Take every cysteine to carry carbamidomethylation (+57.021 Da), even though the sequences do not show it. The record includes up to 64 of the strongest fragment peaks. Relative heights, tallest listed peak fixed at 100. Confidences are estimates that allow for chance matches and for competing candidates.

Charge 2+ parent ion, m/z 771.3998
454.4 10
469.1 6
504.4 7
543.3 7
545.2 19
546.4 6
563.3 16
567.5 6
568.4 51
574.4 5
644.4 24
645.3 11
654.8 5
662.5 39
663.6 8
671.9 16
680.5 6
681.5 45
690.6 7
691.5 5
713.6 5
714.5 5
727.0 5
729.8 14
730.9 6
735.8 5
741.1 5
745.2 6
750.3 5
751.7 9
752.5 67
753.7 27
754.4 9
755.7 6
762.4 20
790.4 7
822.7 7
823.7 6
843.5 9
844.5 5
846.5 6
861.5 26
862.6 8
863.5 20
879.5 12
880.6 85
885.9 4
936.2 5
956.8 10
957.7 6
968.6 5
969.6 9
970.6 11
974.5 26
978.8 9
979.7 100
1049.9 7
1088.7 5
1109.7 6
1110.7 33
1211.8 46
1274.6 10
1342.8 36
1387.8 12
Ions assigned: [(454.4, "y4"), (568.4, "y5 +N"), (681.5, "y6 +I"), (752.5, "y7 +A"), (880.6, "y8 +Q"), (979.7, "y9 +V"), (1110.7, "y10 +M"), (1211.8, "y11 +T"), (1342.8, "y12 +M"), (671.9, "y12^2"), (563.3, "b5"), (662.5, "b6 +V"), (790.4, "b7 +Q"), (861.5, "b8 +A"), (974.5, "b9 +I"), (1088.7, "b10 +N"), (1274.6, "b12 +DA"), (1387.8, "b13 +L"), (863.5, "y8-17"), (545.2, "b5-18"), (644.4, "b6-18"), (843.5, "b8-18"), (762.4, "precursor-18^2"), (663.6, "b6 13C"), (753.7, "y7 13C")]
Putative peptide: AQMTMVQAINDALK[Label:13C(6)15N(2)] (confidence 99%)
Modifications: a heavy SILAC label on K14 | Molecular formula: C58[13C]6H112N16[15N]2O21S2 | Precursor mass error: +1.1 ppm | Share of listed intensity explained: 74% | Cleavages seen: 11 of 13 | Measured neutral mass: 1540.785 Da | Order taken from the database: A1-Q2, D11-A12

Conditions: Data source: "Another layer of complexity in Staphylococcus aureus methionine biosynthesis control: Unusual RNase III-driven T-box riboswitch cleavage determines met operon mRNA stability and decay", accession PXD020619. The sample derives from Staphylococcus aureus subsp. aureus str. Newman. Enzymatic digestion was performed using trypsin. Fragmentation technique: CID. Low-resolution MS/MS; allow 0.5 m/z on fragment masses.